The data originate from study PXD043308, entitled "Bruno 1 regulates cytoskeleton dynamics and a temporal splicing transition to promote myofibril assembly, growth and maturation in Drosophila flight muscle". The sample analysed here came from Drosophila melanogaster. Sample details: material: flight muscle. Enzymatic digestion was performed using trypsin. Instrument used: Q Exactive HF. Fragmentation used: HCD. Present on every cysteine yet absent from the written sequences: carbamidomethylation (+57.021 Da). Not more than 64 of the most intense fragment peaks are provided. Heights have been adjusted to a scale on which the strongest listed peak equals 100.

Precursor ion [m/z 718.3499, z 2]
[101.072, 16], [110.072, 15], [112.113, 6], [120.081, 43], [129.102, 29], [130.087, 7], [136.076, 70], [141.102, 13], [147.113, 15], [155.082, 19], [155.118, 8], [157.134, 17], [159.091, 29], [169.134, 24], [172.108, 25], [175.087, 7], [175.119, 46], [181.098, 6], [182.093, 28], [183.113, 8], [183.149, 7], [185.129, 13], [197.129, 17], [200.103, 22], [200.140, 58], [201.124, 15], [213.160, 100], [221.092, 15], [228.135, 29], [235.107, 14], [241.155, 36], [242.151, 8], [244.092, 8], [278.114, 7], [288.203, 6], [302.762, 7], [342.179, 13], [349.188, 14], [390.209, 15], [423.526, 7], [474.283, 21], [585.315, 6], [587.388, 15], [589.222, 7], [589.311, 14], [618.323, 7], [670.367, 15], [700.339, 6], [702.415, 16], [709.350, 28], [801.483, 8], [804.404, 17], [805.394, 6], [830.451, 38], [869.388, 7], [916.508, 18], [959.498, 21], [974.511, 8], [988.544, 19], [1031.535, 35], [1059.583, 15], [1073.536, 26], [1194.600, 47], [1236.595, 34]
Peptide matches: {"QAYNELQDWLR": 0.99}
PTMs: none; Molecular formula: C64H94N18O20; Calculated monoisotopic mass: 1434.6892 Da; Mass error: -2.7 ppm; Matched intensity: 34%; Bond coverage: 8 of 10; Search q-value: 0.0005; Taxon: Drosophila melanogaster; Neutral mass: 1434.685 Da
Explained peaks:
175.119  y1
288.203  y2
474.283  y3
589.311  y4
830.451  y6
959.498  y7
1073.536  y8
1236.595  y9
200.103  b2
700.339  y5-NH3
182.093  b2-H2O
589.222  b5-NH3
101.072  a1
172.108  a2
709.350  parent-H2O²⁺
136.076  immonium Y
159.091  immonium W